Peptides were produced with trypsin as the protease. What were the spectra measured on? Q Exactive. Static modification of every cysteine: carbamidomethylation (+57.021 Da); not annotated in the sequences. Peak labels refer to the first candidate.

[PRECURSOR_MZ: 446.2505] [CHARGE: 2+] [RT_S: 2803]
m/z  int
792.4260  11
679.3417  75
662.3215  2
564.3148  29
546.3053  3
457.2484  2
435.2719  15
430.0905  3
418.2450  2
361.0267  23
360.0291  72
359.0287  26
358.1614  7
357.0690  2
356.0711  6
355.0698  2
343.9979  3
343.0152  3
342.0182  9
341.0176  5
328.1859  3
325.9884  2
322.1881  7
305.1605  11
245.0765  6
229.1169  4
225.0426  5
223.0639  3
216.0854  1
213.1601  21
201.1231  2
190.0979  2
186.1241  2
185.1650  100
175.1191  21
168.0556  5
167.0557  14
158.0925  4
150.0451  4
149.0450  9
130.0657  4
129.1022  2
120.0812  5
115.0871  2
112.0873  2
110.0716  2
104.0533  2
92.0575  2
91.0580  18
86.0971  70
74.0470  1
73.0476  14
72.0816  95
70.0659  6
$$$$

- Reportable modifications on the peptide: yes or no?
  Modifications to report: none.

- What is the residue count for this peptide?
  Residue count: 7.

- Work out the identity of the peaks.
  imm(V) = 72.0816; imm(L/I) = 86.0971; imm(R-NH3) = 112.0873; imm(F) = 120.0812; y1-NH3 = 158.0925; y1 = 175.1191; a2 = 185.1650; int LD-CO = 201.1231; b2 = 213.1601; int LD = 229.1169; int DE = 245.0765; y2-NH3 = 305.1605; y2 = 322.1881; b3 = 328.1859; int LDE = 358.1614; y3-NH3 = 418.2450; y3 = 435.2719; y4-H2O = 546.3053; y4 = 564.3148; y5-NH3 = 662.3215; y5 = 679.3417; y6 = 792.4260

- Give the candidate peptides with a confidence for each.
    VLDEIFR [99%]

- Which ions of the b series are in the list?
  b2 and b3.